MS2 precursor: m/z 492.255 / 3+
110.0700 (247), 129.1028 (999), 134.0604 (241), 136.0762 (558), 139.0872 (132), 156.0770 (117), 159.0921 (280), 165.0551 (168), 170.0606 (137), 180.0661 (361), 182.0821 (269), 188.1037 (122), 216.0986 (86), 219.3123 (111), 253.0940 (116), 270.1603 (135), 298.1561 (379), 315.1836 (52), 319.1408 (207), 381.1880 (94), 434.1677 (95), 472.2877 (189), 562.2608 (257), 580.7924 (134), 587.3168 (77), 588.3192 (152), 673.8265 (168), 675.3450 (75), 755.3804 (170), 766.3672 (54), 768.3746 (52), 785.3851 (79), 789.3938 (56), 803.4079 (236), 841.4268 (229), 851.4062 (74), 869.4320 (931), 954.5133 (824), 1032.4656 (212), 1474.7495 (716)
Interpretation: KWKDQNIKDHY [99%]
Modifications: none
Explained intensity: 40%
Cleavages seen: 9 of 10
From protein: Zinc finger protein 136 (ZNF136, P52737)
Protein positions: 46-56
Protein's organism: Homo sapiens
Measured neutral mass: 1473.743 Da
Annotated peaks: imm(H) (110.0700) | imm(Y) (136.0762) | imm(W) (159.0921) | y1 (182.0821) | b2-NH3 (298.1561) | b2 (315.1836) | y2 (319.1408) | int. KDH (381.1880) | y3 (434.1677) | y4 (562.2608) | y9++ (580.7924) | y10++ (673.8265) | y5 (675.3450) | y6 (789.3938) | y8 (1032.4656) | precursor (1474.7495)

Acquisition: Sampled organism(s): Homo sapiens. Sample conditions: extract: MHC class I immunoprecipitated peptides. The spectra come from peptides that were not subjected to protease digestion. Spectra from orbitrap.